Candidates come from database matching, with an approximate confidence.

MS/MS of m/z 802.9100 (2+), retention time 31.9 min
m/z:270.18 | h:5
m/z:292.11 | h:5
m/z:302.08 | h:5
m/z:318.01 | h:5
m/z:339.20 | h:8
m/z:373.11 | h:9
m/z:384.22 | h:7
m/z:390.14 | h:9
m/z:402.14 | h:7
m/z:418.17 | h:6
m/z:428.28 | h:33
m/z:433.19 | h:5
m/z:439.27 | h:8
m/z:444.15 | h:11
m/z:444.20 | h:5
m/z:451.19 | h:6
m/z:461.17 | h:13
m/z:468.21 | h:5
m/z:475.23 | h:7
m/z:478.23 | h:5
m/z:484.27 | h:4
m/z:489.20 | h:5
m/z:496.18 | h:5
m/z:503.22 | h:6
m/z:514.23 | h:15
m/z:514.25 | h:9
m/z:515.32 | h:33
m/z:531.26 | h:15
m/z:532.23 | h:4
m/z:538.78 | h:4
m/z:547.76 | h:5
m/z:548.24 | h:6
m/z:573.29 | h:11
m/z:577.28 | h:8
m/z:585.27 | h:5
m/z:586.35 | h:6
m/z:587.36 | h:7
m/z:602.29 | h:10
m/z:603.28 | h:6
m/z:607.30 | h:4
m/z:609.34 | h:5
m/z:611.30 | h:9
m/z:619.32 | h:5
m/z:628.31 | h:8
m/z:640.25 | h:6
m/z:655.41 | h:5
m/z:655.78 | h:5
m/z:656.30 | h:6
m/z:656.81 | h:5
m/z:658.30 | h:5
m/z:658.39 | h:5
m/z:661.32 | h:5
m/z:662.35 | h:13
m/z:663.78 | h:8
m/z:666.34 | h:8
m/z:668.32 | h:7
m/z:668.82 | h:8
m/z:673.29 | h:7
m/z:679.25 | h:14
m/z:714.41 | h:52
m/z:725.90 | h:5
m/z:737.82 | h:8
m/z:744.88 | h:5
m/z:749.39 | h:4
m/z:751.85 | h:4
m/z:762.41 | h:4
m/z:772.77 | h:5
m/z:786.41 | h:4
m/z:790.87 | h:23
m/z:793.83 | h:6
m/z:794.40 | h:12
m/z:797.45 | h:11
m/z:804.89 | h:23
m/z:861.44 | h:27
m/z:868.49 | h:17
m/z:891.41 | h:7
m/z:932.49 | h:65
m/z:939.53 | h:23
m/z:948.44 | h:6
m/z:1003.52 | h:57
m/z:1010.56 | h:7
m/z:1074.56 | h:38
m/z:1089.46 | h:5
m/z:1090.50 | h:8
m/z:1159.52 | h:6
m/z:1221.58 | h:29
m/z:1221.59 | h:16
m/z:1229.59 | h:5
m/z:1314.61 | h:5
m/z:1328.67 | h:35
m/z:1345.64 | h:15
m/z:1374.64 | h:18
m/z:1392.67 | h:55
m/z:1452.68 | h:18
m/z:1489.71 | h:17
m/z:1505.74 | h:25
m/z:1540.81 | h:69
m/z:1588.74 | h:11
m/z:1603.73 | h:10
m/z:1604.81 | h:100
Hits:
1. VIGNM[+15.9949]AAAM[+15.9949]GAASPALK, probability 0.99
Formula: C67H117N19O22S2; Matched intensity: 58%; Backbone bonds with an ion: 14 of 16; Measured neutral mass: 1603.805 Da; Order not shown by the fragments: P14-A15, L16-K17
Peaks accounted for: 428.28 is y4 | 515.32 is y5 | 586.35 is y6 | 714.41 is y8 | 861.44 is y9 | 932.49 is y10 | 1003.52 is y11 | 1074.56 is y12 | 1221.59 is y13 | 611.30 is y13^2 | 668.32 is y14^2 | 1392.67 is y15 | 1505.74 is y16 | 270.18 is b3 | 384.22 is b4 | 531.26 is b5 | 602.29 is b6 | 891.41 is b9 | 948.44 is b10 | 1090.50 is b12 | 1345.64 is b15 | 797.45 is y9-CH4SO | 868.49 is y10-CH4SO | 939.53 is y11-CH4SO | 1010.56 is y12-CH4SO | 1328.67 is y15-CH4SO | 1374.64 is y15-H2O | 514.23 is b5-NH3 | 585.27 is b6-NH3 | 609.34 is b7-CH4SO | 656.30 is b7-NH3 | 1159.52 is b13-H2O | 794.40 is prec-NH3^2 | 1604.81 is prec | 390.14 is int. GNM[+15.9949]A | 668.82 is y14^2+i

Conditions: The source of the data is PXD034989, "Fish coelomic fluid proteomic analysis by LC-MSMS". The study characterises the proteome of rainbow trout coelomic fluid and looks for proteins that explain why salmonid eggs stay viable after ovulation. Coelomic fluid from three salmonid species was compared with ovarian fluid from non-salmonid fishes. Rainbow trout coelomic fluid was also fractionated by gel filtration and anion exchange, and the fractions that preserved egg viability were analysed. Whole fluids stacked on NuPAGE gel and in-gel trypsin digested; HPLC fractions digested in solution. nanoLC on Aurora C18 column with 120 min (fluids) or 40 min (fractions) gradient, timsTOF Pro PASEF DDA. The proteins were cleaved with trypsin. For these measurements the instrument was timsTOF Pro.